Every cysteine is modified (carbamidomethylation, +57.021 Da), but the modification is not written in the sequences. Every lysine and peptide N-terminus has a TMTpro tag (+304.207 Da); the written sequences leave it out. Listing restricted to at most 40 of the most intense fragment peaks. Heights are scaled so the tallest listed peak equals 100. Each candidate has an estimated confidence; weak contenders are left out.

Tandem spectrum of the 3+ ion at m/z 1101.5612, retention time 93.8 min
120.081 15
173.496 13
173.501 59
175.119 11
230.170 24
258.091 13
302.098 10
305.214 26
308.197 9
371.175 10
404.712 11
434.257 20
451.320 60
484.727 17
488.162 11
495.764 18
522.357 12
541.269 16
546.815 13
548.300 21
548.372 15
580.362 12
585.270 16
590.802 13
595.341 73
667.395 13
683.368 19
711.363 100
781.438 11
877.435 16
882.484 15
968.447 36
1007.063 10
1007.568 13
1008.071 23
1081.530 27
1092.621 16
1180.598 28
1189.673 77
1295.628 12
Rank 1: ENYPCLVDAEGDVISFPPITNSEK [0.99]
Mods: only the fixed ones
Elemental formula: C134[13C]14H230N30[15N]4O48S
Calculated monoisotopic mass: 3301.6674 Da
Intensity explained: 70%
Annotation:
120.081 immonium F
258.091 PC internal
302.098 EGD internal
305.214 whole tag
308.197 PPI internal
371.175 PCL internal
434.257 b(1)
451.320 y(1)
546.815 y(7)++
548.300 b(2)
580.362 y(2)
585.270 PCLVD internal
595.341 y(8)++
667.395 y(3)
683.368 a(3)
711.363 b(3)
781.438 y(4)
882.484 y(5)
968.447 b(5)
1081.530 b(6)
1092.621 y(7)
1180.598 b(7)
1189.673 y(8)
1295.628 b(8)

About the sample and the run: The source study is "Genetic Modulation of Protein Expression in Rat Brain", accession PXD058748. The sample comes from Rattus norvegicus. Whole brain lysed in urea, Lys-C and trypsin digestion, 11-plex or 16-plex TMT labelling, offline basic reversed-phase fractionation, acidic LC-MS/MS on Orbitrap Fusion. Sample details: material: whole brain. The protease used was trypsin. Fragmentation was carried out by HCD, with Orbitrap Fusion as the instrument.